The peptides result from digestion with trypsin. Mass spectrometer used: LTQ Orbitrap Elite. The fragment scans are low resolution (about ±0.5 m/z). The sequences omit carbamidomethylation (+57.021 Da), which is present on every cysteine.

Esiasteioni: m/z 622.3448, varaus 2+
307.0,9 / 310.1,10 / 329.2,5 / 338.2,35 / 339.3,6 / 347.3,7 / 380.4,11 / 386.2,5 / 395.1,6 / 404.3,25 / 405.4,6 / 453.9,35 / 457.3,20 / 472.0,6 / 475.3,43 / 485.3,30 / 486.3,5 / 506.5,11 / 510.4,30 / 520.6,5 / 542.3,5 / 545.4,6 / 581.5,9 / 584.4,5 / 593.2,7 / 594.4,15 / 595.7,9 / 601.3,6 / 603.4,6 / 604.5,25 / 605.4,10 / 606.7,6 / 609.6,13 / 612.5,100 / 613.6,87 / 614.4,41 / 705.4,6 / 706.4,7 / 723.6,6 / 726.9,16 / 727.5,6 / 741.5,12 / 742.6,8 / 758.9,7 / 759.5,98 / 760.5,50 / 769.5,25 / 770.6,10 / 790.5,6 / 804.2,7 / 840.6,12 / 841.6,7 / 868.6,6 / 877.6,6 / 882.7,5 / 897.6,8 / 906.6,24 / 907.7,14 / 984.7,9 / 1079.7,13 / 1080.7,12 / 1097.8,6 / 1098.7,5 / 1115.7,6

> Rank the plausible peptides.
(-17.03)-QLLFFHAGSLK
Est. probability: 0.99

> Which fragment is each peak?
y6^2 at 307.0 | a3 at 310.1 | y3-18 at 329.2 | b3 at 338.2 | y3 at 347.3 | y7^2 at 380.4 | y4-18 at 386.2 | y4 at 404.3 | y4 iso1 at 405.4 | y8^2 at 453.9 | a4 or y5-18 at 457.3 | y5 at 475.3 | b4 at 485.3 | b4 iso1 at 486.3 | y9^2 at 510.4 | y6-18 at 594.4 | y6 at 612.5 | y7-18 or a6 at 741.5 | y7 at 759.5 | y7 iso1 at 760.5 | b6 at 769.5 | b6 iso1 at 770.6 | b7 at 840.6 | b7 iso1 at 841.6 | b8 at 897.6 | y8 at 906.6 | y8 iso1 at 907.7 | b9 at 984.7 | b10-18 at 1079.7 | y10-17 at 1115.7

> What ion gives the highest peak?
The signal at m/z 612.5 is annotated y6: the last 6 residues (HAGSLK), charge 1+.

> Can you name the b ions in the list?
b3, b4, b6, b7, b8 and b9.